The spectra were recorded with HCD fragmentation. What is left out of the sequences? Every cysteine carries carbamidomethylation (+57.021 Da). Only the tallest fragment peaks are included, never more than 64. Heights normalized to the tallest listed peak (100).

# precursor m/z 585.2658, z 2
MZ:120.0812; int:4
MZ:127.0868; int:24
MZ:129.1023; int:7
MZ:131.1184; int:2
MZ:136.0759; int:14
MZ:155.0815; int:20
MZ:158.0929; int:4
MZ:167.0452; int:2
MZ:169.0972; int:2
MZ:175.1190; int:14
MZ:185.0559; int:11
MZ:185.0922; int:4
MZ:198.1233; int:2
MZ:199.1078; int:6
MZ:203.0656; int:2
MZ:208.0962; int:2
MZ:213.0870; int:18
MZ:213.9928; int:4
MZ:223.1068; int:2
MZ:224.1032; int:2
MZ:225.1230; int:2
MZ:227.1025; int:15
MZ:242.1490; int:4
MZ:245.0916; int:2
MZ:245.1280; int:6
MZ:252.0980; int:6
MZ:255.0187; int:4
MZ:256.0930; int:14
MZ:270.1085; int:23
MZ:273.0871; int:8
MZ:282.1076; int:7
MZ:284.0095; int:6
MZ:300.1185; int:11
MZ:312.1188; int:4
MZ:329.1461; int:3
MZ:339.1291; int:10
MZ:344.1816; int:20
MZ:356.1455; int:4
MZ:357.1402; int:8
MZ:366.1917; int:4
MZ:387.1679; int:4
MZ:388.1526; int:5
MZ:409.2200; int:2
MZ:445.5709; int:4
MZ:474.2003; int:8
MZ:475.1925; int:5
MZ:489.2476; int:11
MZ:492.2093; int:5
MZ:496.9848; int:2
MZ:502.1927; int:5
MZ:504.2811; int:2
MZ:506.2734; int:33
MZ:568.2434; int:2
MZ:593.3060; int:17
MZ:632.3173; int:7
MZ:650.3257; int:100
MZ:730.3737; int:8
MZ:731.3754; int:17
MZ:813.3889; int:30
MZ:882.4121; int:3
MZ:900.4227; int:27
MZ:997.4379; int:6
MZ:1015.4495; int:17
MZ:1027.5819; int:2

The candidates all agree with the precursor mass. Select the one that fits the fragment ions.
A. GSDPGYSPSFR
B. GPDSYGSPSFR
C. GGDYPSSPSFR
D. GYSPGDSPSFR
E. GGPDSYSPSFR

B, namely GPDSYGSPSFR. Totals of matched b and y ions: 6 for A, 11 for B, 4 for C, 4 for D and 4 for E.

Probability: 0.99
Annotated peaks: 650.3257 y6+, 506.2734 y4+, 813.3889 y7+, 900.4227 y8+, 127.0868 a2+, 270.1085 b3+, 155.0815 b2+, 213.0870 PD internal, 1015.4495 y9+, 593.3060 y5+, 136.0759 immonium Y, 175.1190 y1+, 185.0559 DS-H2O internal, 300.1185 PDS internal, 489.2476 y4-NH3+, 339.1291 b4-H2O+, 357.1402 b4+, 632.3173 y6-H2O+, 282.1076 PDS-H2O internal, 997.4379 y9-H2O+, 252.0980 b3-H2O+, 502.1927 b5-H2O+, 185.0922 SP internal, 120.0812 immonium F, 158.0929 y1-NH3+, 882.4121 y8-H2O+, 329.1461 a4+, 409.2200 y3+, 203.0656 DS internal